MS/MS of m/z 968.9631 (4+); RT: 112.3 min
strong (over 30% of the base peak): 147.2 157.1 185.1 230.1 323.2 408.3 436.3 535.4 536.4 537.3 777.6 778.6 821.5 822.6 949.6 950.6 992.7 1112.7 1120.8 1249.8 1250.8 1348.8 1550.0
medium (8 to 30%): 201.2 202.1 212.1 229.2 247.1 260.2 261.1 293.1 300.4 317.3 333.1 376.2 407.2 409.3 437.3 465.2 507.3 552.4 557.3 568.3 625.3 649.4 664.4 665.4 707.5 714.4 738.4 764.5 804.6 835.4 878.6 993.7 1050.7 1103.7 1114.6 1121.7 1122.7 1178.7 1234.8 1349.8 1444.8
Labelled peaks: {"y1 +K": 147.2, "y2 +L": 260.2, "y3 +F": 407.2, "y4 +E": 536.4, "y5 +Q": 664.4, "y6 +L": 777.6, "y8 +NT": 992.7, "y9 +Q": 1120.8, "y10 +E": 1249.8, "y11 +V": 1348.8, "b2 +[Carbamidomethyl]-AT": 230.1, "b5 +PPQ": 552.4, "b6 +I": 665.4, "b7 +V": 764.5, "b10 +NGD": 1050.7, "b11 +Q": 1178.7, "y9-NH3": 1103.7, "b2-H2O": 212.1, "b5-NH3": 535.4, "y7 or b8": 878.6, "y4 iso1": 537.3, "y8 iso1": 993.7, "y9 iso1": 1121.7, "y10 iso1": 1250.8, "y11 iso1": 1349.8}
Call: [Carbamidomethyl]-ATPPQIVNGDQYC[Carbamidomethyl]GDYELFVEAVEQNTLQEFLK - 0.50
Observed mass: 3871.823 Da

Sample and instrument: Digestion enzyme: trypsin. Fragmentation technique: HCD. The fragment scans are low resolution (about ±0.5 m/z).